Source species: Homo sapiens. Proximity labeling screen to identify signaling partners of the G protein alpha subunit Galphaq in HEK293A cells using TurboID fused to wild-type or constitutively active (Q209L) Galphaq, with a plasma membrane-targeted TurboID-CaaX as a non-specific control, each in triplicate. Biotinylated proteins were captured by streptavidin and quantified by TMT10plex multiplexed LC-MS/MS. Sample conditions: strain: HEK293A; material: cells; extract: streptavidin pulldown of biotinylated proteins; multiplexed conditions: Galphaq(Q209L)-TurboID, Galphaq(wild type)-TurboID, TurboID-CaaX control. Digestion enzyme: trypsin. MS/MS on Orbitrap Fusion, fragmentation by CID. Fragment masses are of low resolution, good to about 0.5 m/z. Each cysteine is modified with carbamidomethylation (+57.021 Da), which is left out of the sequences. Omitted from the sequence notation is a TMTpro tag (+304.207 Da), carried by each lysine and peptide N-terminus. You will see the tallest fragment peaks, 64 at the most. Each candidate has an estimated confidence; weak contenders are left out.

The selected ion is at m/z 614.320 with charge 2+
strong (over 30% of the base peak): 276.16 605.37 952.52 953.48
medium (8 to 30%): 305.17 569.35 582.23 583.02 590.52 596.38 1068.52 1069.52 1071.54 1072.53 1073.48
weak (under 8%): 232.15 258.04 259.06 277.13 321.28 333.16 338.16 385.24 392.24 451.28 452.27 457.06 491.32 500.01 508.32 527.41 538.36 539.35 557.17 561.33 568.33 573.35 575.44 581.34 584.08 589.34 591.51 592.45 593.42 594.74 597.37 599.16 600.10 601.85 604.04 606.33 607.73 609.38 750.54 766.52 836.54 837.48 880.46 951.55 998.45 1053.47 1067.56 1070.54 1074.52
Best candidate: SVVCSDTR
Conf.: 0.99
Modified residues: only the fixed ones
Theoretical neutral mass: 1226.6250 Da
Intensity explained: 50%
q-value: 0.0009
Protein: STING ER exit protein (STEEP1, Q9H5V9)
Precursor neutral mass: 1226.625 Da
Order not fixed by the main ion series: S5-D6
Marked peaks:
276.16 → y2+
392.24 → b1+
491.32 → b2+
590.52 → b3+
591.51 → b3+ isotope
605.37 → parent-H2O++
750.54 → b4+
836.54 → y7+
952.52 → b6+
953.48 → b6+ isotope
1053.47 → b7+